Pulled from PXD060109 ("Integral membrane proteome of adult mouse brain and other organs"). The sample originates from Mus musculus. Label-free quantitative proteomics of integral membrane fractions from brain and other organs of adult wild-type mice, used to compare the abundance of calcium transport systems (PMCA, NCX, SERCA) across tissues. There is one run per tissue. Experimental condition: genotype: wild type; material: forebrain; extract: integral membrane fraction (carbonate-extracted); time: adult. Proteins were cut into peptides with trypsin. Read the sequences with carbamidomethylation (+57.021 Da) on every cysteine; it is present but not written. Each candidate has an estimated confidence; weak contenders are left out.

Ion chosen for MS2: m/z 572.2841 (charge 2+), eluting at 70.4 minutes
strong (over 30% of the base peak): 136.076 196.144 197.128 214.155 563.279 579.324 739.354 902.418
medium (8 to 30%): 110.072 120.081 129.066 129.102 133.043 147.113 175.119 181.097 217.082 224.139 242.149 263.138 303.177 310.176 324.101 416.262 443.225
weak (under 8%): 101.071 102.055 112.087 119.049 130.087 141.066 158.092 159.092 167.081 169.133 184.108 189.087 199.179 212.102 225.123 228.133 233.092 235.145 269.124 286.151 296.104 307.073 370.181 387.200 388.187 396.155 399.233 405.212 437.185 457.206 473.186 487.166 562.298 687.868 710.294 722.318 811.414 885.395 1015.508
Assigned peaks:
101.071: a1
112.087: imm. R-NH3
133.043: imm. C(cam)
136.076: imm. Y
158.092: y1-NH3
175.119: y1
214.155: a2
224.139: b2-H2O
225.123: b2-NH3
242.149: b2
286.151: y2-NH3
296.104: YC-CO internal
303.177: y2
324.101: YC internal
370.181: y5++
387.200: b3-H2O
388.187: b3-NH3
399.233: y3-NH3
405.212: b3
416.262: y3
437.185: IYC internal
487.166: YCY internal
562.298: y4-NH3
563.279: parent-H2O++
579.324: y4
710.294: b5-H2O
739.354: y5
885.395: y6-NH3
902.418: y6
1015.508: y7
Putative peptide: QIYCYLQR
Match confidence: secure, 99%
Calculated monoisotopic mass: 1142.5543 Da
Precursor mass error: -0.5 ppm
Cleavages seen: 7 of 7
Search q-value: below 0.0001
Measured neutral mass: 1142.554 Da